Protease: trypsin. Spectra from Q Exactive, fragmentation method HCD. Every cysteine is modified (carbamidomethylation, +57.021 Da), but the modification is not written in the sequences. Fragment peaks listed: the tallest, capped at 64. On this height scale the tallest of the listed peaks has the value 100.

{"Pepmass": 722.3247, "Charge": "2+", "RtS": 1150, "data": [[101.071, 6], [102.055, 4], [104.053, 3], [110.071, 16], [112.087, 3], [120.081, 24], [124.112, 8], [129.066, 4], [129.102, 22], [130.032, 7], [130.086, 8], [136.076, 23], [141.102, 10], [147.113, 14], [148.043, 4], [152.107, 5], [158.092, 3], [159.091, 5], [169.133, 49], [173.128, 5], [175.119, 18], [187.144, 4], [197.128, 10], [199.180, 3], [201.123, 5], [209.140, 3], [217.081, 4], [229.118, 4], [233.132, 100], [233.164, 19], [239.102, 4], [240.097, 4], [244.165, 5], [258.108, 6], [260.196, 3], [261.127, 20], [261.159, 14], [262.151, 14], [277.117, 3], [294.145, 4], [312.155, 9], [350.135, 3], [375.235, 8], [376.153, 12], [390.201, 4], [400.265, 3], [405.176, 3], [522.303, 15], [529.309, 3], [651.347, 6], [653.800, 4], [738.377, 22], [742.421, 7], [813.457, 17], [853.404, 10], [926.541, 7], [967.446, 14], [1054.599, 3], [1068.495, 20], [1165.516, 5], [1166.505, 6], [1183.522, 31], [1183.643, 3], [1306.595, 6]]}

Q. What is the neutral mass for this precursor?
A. It comes to 1442.635 Da, via (m/z − 1.00728) × 2.

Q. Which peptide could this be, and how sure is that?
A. M[Oxidation]IDTNDSEFLSR
Match confidence: 99%

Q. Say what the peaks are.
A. imm(E) 102.055; imm(M) 104.053; imm(R-NH3) 112.087; imm(F) 120.081; y1-NH3 158.092; internal LS-CO 173.128; y1 175.119; b2-CH4SO 197.128; internal LS 201.123; internal DT 217.081; internal ID 229.118; a2 233.132; internal FL-CO 233.164; b2 261.127; internal FL 261.159; y2 262.151; internal EF 277.117; b3-CH4SO 312.155; y3 375.235; b3 376.153; internal EFL 390.201; y4 522.303; y5 651.347; y6 738.377; y7 853.404; y8 967.446; y9 1068.495; y10-H2O 1165.516; y10-NH3 1166.505; y10 1183.522